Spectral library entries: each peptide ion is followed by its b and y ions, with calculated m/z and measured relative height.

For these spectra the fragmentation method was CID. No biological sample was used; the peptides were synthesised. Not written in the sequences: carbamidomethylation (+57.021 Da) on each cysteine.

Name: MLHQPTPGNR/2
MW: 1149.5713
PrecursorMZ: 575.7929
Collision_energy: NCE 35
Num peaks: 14
175.119 2 y1
304.155 2 b5^2+
382.191 19 b3
385.201 1 y7^2+
431.716 1 b8^2+
443.236 10 y4
453.731 58 y8^2+
510.249 54 b4
544.284 11 y5
641.337 100 y6
708.350 5 b6
769.395 21 y7
906.454 4 y8
976.467 2 b9

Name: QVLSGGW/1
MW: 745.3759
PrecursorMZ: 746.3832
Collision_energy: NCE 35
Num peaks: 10
228.134 3 b2
262.119 8 y2
319.140 10 y3
341.218 23 b3
406.172 59 y4
428.250 16 b4
485.272 12 b5
519.256 100 y5
542.293 58 b6
618.325 5 y6

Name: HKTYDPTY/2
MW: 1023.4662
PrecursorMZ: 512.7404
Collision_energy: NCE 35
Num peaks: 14
182.081 4 y1
266.161 4 b2
283.129 7 y2
367.209 1 b3
371.680 3 b6^2+
380.182 35 y3
422.203 100 b7^2+
495.209 10 y4
530.272 2 b4
645.299 43 b5
742.352 3 b6
759.320 2 y6
843.400 7 b7
887.415 2 y7

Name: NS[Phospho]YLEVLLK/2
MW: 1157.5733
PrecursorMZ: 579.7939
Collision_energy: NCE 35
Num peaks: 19
236.678 2 y4^2+
260.197 31 y2
282.049 22 b2
301.200 1 y5^2+
357.742 8 y6^2+
373.281 64 y3
439.273 7 y7^2+
445.112 45 b3
472.349 66 y4
522.772 81 y8^2+
558.196 50 b4
601.392 87 y5
687.239 24 b5
714.476 100 y6
786.307 8 b6
877.539 50 y7
899.391 10 b7
1012.475 13 b8
1044.538 4 y8

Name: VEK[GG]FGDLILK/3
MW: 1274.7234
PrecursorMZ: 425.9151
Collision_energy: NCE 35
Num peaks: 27
147.113 6 y1
187.144 2 y3^2+
229.118 25 b2
236.132 6 b3^2+
243.686 6 y4^2+
260.197 15 y2
301.200 5 y5^2+
309.666 15 b4^2+
329.710 8 y6^2+
338.177 7 b5^2+
373.281 36 y3
395.690 13 b6^2+
403.245 9 y7^2+
452.232 14 b7^2+
471.256 5 b3
486.365 27 y4
508.774 8 b8^2+
524.313 100 y8^2+
565.316 6 b9^2+
588.835 12 y9^2+
601.392 12 y5
618.325 7 b4
658.413 27 y6
675.346 5 b5
790.373 3 b6
805.482 4 y7
903.457 2 b7